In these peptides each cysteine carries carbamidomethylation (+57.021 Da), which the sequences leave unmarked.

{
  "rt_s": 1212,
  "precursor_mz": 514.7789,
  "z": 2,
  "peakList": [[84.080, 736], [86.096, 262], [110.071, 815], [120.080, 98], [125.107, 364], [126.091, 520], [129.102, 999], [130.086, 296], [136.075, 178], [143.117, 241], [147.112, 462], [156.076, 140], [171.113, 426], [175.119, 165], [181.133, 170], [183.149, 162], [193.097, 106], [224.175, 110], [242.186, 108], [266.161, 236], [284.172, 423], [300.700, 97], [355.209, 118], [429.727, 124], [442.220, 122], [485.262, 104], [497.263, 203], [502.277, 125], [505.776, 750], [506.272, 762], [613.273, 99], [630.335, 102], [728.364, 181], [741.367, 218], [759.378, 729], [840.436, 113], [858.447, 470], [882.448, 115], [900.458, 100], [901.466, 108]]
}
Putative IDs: {"[Acetyl]-KVEQFAHK": 0.90}
Modifications: acetylation on the N-terminus
Molecular formula: C47H73N13O13
Calculated mass: 1027.5451 Da
Error: -1.8 ppm
Backbone bonds with an ion: 7 of 7
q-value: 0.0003
Order not shown by the fragments: none
Annotation:
ion	m/z
Imm-K-NH3	84.080
Imm-H	110.071
Imm-F	120.080
y1-H2O	129.102
y1-NH3	130.086
a1	143.117
y1	147.112
b1	171.113
a2	242.186
y2-H2O	266.161
y2	284.172
y3	355.209
y7^2+	429.727
y4	502.277
prec-H2O^2+	505.776
prec-NH3^2+	506.272
y5	630.335
b6-NH3	728.364
y6-H2O	741.367
y6	759.378
y7-H2O	840.436
y7	858.447
b7	882.448

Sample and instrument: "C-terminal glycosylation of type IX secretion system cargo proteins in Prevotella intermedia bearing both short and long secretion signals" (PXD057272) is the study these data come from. Species: Prevotella intermedia ATCC 25611 = DSM 20706. Anaerobic culture 24 h; membrane, vesicle and culture fluid fractions; partial TFMS deglycosylation; SDS-PAGE into 12 gel segments, in-gel trypsin digestion; nanoLC-MS/MS on Orbitrap Fusion Lumos with FAIMS (-25/-45 V), HCD and targeted CID. The sample: strain: ATCC 25611; medium: brain-heart infusion and tryptic soy broth with hemin, vitamin K and cysteine; time: 24 h growth. The proteins underwent trypsin digestion. The peptides were measured on Orbitrap Fusion Lumos.